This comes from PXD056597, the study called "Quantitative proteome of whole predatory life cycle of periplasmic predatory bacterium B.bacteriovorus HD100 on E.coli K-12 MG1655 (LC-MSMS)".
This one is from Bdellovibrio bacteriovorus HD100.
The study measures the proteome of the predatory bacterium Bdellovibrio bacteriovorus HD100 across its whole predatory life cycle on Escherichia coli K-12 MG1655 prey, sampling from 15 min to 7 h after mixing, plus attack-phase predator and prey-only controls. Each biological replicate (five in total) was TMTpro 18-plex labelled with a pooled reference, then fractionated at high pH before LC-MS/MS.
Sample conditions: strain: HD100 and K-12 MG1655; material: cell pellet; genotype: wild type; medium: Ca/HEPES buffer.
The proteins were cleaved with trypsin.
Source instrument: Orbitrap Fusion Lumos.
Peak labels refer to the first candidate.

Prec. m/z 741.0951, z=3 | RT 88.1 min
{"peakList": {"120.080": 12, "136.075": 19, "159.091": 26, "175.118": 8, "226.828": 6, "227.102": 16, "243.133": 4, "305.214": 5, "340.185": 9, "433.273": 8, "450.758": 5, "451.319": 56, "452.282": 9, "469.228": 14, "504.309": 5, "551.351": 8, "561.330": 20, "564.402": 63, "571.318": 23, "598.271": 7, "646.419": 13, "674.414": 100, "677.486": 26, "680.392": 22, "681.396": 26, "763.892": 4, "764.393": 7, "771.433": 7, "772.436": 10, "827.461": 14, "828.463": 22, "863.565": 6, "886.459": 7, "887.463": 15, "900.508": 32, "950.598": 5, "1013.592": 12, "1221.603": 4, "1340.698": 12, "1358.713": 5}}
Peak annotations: immonium W = 159.091; int(PE) = 227.102; int(EL) = 243.133; tag ion = 305.214; int(LPE) = 340.185; b1 = 433.273; y1 = 451.319; int(PELE) = 469.228; b2 = 504.309; b3 = 561.330; y2 = 564.402; int(PELEE) = 598.271; a4 = 646.419; b4 = 674.414; y3 = 677.486; y4 = 863.565; b6 = 900.508; y5 = 950.598; b7 = 1013.592; b10-18 = 1340.698; b10 = 1358.713
ID: [+304.2071]-QAGLPELEESWLLK[+304.2071] 75%; alternatively [+304.2071]-QAGLPEIEESWLLK[+304.2071] 20%
Probably co-isolated: [+304.2071]-FVEFYGDGLDSLPLADR [z=3] - y1 = 175.118; b2 = 551.351; y5 = 571.318; b3 = 680.392; y7 = 771.433; b4 = 827.461; y8 = 886.459